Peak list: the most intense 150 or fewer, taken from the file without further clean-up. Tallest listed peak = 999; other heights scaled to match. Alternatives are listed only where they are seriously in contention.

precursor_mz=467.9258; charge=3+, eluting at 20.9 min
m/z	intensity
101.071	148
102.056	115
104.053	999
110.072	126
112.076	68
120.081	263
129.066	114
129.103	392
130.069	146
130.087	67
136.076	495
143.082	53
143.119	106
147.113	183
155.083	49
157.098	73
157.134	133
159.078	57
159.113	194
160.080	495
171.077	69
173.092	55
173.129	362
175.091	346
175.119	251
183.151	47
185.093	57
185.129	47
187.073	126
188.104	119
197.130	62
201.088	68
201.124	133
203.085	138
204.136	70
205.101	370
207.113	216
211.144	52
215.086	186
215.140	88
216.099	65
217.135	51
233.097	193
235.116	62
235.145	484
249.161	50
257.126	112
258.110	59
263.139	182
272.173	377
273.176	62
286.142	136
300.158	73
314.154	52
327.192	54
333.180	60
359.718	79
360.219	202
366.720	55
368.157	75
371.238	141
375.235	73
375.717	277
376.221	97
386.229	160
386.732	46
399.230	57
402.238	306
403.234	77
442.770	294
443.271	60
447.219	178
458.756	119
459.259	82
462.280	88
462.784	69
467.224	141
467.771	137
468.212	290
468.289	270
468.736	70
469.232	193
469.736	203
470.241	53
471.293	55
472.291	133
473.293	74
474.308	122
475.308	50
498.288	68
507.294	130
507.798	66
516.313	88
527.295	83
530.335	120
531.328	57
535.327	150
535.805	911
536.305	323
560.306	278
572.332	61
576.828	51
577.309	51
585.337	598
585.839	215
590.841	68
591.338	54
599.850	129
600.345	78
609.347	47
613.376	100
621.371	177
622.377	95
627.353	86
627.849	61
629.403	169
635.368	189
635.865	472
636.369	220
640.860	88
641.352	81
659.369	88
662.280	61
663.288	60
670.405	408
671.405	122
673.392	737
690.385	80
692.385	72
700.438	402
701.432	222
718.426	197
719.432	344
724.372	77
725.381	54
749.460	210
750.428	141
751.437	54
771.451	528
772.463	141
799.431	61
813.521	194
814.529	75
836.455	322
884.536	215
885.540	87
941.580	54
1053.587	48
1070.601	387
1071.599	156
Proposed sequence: MTVGELTGNKVPR
P(correct): 0.99
Modified residues: none; Chemical formula: C59H104N18O19S; Precursor mass error: +7.8 ppm; From protein: CBS domain-containing protein (MMP1016, Q6LYH5); Species: Methanococcus maripaludis; Precursor neutral mass: 1400.756 Da; Residues whose order the peaks leave open: N9-K10
Peaks accounted for: 102.056 is imm(E) | 104.053 is imm(M) | 175.119 is y1 | 205.101 is a2 | 215.086 is b2-H2O | 233.097 is b2 | 272.173 is y2 | 273.176 is y2 M+1 | 286.142 is int VGE | 300.158 is int GEL | 314.154 is b3-H2O | 327.192 is y6-NH3(2+) | 371.238 is y3 | 386.229 is y7(2+) | 386.732 is y7(2+) M+1 | 442.770 is y8(2+) | 443.271 is y8(2+) M+1 | 498.288 is y9-H2O(2+) | 507.294 is y9(2+) | 507.798 is y9(2+) M+1 | 527.295 is y10-NH3(2+) | 535.805 is y10(2+) | 536.305 is y10(2+) M+1 | 576.828 is y11-NH3(2+) | 585.337 is y11(2+) | 585.839 is y11(2+) M+1 | 613.376 is y5 | 627.353 is y12-NH3(2+) | 627.849 is y12-NH3(2+) M+1 | 635.865 is y12(2+) | 636.369 is y12(2+) M+1 | 670.405 is y6 | 671.405 is y6 M+1 | 771.451 is y7 | 884.536 is y8 | 885.540 is y8 M+1 | 1070.601 is y10 | 1071.599 is y10 M+1
Another precursor seems to contribute: EYGIPDDHPSLR, charge 3, m/z 466.90; its peaks: 375.235 is y3 | 472.291 is y4 | 609.347 is y5 | 724.372 is y6

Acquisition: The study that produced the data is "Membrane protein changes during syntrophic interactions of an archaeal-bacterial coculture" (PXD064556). The study covers Nitratidesulfovibrio vulgaris str. Hildenborough and Methanococcus maripaludis S2. Sample details: material: whole cells; medium: CCMA medium, anaerobic, 37 °C; time: stationary phase. The proteins underwent trypsin digestion. Instrument and fragmentation method: Orbitrap Exploris 480, HCD.